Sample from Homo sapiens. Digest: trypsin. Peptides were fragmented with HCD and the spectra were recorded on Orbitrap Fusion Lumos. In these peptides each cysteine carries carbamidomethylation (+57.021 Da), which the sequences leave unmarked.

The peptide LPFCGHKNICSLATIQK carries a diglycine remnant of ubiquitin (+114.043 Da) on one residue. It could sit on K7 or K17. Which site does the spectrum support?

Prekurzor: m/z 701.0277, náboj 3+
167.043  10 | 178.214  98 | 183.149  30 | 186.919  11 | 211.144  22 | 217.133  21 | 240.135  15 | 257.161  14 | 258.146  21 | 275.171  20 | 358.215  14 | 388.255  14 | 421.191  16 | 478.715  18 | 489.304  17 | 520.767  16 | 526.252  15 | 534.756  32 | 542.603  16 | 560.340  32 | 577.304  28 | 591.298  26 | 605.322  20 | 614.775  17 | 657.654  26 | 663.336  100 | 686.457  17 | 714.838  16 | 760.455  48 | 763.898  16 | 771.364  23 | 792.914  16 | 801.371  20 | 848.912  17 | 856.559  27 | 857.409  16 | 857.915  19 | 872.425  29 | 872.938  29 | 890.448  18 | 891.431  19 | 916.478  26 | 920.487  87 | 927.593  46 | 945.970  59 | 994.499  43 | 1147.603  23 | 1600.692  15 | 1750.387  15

The position is K7, as in LPFCGHK(+114.04)NICSLATIQK. What is seen for y5 at 560.340, y7 at 760.455 and y8 at 920.487 fits K7 and does not fit K17.

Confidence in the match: 0.99
Peaks accounted for:
y2: 275.171
y3: 388.255
y4: 489.304
y5: 560.340
y7: 760.455
y8: 920.487
y10: 1147.603
y12(2+): 763.898
y14(2+): 872.425
y15(2+): 945.970
y16(2+): 994.499
y16(3+): 663.336
b2: 211.144
b3: 358.215
b8(2+): 534.756
b9(2+): 591.298
b11(2+): 714.838
b12(2+): 771.364
b14(2+): 857.409
y2-H2O: 257.161
y2-NH3: 258.146
b14-NH3(2+): 848.912
a2: 183.149
b14(2+)+i: 857.915